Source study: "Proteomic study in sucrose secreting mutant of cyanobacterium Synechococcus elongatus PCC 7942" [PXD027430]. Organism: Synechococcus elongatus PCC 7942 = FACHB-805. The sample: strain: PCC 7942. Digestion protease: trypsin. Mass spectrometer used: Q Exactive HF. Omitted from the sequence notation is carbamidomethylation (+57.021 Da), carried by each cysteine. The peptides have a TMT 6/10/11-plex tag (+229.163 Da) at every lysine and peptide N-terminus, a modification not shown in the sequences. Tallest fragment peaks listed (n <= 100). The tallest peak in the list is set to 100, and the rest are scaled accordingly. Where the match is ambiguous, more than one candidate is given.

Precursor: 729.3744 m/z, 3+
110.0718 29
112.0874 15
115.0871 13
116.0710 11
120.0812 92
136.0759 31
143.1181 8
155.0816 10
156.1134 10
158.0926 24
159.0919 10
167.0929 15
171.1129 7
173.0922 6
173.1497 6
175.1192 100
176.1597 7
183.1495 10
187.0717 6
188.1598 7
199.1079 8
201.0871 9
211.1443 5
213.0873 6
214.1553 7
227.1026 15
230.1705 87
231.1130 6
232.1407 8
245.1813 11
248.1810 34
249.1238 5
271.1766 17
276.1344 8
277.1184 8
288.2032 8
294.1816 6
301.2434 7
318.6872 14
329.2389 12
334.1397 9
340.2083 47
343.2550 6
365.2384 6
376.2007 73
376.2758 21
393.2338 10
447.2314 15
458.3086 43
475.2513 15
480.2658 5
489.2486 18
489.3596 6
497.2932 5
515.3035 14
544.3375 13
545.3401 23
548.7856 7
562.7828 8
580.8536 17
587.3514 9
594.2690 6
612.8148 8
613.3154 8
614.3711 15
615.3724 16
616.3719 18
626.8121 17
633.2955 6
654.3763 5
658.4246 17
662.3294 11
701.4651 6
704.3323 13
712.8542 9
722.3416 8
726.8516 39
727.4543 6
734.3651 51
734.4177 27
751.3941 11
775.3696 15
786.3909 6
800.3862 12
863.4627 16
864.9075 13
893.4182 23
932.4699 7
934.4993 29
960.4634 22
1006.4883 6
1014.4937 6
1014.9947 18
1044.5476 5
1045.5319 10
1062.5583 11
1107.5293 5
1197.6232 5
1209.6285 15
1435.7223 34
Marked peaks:
m/z 175.1192: y1+ +R
m/z 288.2032: y2+ +L
m/z 458.3086: y4+ +GL
m/z 587.3514: y5+ +E
m/z 294.1816: y5++
m/z 734.4177: y6+ +F
m/z 863.4627: y7+ +E
m/z 934.4993: y8+ +A
m/z 1062.5583: y9+ +Q
m/z 1209.6285: y10+ +F
m/z 1435.7223: y12+ +PE
m/z 393.2338: b1+ +Y
m/z 480.2658: b2+ +S
m/z 318.6872: b3++ +R
m/z 751.3941: b4+ +D
m/z 376.2007: b4++
m/z 489.2486: b6++ +PE
m/z 562.7828: b7++ +F
m/z 626.8121: b8++ +Q
m/z 662.3294: b9++ +A
m/z 726.8516: b10++ +E
m/z 800.3862: b11++ +F
m/z 864.9075: b12++ +E
m/z 893.4182: b13++ +G
m/z 158.0926: y1-NH3+
m/z 271.1766: y2-NH3+
m/z 1044.5476: y9-H2O+
m/z 1045.5319: y9-NH3+
m/z 734.3651: b4-NH3+
m/z 960.4634: b6-NH3+
m/z 1107.5293: b7-NH3+
m/z 365.2384: a1+
m/z 143.1181: internal GL-CO
m/z 171.1129: internal GL
m/z 173.0922: internal AE-CO
m/z 187.0717: internal EG
m/z 199.1079: internal PE-CO
m/z 201.0871: internal AE
m/z 213.0873: internal DP
m/z 227.1026: internal PE
m/z 249.1238: internal EF-CO
m/z 276.1344: internal FQ
m/z 277.1184: internal EF
m/z 334.1397: internal FEG
m/z 112.0874: imm. R-NH3
m/z 120.0812: imm. F
m/z 136.0759: imm. Y
m/z 230.1705: tag ion
Match: YSRDPEFQAEFEGLLR - 99%
Modifications: only the fixed ones | Theoretical neutral mass: 2185.1007 Da | Precursor mass error: +0.3 ppm | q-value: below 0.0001 | Protein match: Tryptophan synthase beta chain (trpB, Q31L96) | Position in protein: 57-72 | Protein's organism: Synechococcus elongatus | Measured neutral mass: 2185.101 Da